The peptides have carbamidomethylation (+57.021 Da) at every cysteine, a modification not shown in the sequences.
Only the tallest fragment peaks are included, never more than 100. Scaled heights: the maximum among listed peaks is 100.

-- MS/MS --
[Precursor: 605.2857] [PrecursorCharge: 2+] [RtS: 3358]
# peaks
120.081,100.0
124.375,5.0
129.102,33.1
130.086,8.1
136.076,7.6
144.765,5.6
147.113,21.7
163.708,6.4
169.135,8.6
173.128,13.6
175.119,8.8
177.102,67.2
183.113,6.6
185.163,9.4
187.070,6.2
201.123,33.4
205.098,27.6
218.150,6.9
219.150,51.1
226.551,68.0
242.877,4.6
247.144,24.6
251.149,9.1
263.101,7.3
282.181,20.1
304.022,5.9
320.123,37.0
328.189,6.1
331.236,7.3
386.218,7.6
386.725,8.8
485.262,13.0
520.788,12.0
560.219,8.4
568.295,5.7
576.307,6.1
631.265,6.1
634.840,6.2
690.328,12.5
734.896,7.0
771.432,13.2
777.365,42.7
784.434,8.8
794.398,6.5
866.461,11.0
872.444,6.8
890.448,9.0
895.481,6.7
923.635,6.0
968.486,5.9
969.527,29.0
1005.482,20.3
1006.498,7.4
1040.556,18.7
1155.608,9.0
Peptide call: GFDISDDELAK
P(correct): 99%
Modified residues: none
Chemical formula: C52H80N12O21
Calculated mass: 1208.5561 Da
Error: +0.6 ppm
Intensity explained: 48%
Order not fixed by the main ion series: G1-F2, D6-E8
Matched peaks: 120.081 imm(F), 129.102 y1-H2O, 130.086 y1-NH3, 147.113 y1, 177.102 a2, 201.123 y2-NH3, 205.098 b2, 218.150 y2, 263.101 FD internal, 320.123 b3, 331.236 y3, 690.328 y6, 777.365 y7, 872.444 y8-H2O, 890.448 y8, 1005.482 y9

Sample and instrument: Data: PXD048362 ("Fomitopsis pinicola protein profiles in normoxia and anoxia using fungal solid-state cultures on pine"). Species sampled: Fomitopsis pinicola. The protein sample was treated with trypsin for digestion. Note that the instrument was Orbitrap Exploris 480.